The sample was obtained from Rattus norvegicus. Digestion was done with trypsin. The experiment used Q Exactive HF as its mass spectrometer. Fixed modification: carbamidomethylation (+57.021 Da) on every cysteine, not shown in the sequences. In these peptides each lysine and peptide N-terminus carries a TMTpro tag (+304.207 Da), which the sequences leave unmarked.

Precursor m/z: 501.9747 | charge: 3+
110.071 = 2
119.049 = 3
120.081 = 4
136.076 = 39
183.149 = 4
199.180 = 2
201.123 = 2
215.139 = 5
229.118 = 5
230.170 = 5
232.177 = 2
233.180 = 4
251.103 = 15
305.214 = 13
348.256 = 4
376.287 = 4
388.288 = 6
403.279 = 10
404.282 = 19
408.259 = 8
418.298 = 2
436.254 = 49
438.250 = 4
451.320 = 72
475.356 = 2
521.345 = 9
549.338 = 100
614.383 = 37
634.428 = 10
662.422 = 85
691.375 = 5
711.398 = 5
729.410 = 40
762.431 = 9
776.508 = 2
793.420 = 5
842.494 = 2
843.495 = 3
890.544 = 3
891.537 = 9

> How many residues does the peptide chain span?
Length: 7 residues.

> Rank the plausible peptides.
- MLLIDYK (near certain)

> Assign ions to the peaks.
{"y1": 451.320, "y2": 614.383, "y3": 729.410, "y4": 842.494, "b1": 436.254, "b2": 549.338, "b3": 662.422, "y3-H2O": 711.398, "a1": 408.259, "a2": 521.345, "a3": 634.428, "internal ID-CO": 201.123, "internal ID": 229.118, "Y immonium": 136.076, "intact tag": 305.214}

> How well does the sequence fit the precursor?
The expected m/z is 501.9749, making the error -0.3 ppm.

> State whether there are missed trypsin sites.
There are none.